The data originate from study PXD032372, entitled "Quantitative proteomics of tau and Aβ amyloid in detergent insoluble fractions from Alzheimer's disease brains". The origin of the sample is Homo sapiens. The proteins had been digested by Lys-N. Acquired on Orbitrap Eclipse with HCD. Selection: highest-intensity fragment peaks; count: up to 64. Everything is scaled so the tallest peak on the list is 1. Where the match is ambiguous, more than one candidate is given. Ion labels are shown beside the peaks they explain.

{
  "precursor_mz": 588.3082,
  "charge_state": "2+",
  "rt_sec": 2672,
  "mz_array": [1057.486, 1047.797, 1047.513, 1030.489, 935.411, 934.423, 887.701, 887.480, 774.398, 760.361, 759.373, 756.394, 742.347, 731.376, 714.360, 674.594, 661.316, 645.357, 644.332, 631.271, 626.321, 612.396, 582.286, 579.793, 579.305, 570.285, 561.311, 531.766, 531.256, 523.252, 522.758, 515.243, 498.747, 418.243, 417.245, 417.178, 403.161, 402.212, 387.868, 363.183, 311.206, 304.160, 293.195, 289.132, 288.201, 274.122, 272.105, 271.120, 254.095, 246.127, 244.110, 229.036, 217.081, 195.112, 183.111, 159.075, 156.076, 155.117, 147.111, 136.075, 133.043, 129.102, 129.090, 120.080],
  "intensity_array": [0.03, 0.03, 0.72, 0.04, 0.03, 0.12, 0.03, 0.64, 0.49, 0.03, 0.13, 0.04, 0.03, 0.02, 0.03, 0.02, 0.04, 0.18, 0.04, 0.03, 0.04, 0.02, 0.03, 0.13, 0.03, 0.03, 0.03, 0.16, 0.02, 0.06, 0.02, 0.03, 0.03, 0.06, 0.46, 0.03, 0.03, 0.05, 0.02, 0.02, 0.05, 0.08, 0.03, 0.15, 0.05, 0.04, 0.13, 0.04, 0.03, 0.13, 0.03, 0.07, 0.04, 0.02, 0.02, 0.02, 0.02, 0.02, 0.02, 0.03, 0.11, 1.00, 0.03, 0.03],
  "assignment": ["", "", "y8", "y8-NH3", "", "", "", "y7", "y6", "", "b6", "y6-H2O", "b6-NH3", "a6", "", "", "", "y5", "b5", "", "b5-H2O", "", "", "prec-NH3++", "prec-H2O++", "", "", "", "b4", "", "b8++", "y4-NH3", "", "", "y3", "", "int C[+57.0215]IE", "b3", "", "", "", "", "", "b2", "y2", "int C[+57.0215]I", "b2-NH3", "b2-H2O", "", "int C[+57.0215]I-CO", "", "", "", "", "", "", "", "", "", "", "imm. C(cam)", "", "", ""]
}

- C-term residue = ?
  Leucine or isoleucine, symbol L/I.

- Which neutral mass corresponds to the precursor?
  M = (m/z − 1.00728) × 2 = 1174.602 Da.

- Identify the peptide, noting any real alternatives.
  KC[+57.0215]IELDERL
Confidence: 99%

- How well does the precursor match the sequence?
  Since the calculated m/z is 588.3081, the error works out to +0.2 ppm.

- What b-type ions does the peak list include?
  b2, b3, b4, b5, b6 and b8.

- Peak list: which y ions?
  y2, y3, y5, y6, y7 and y8.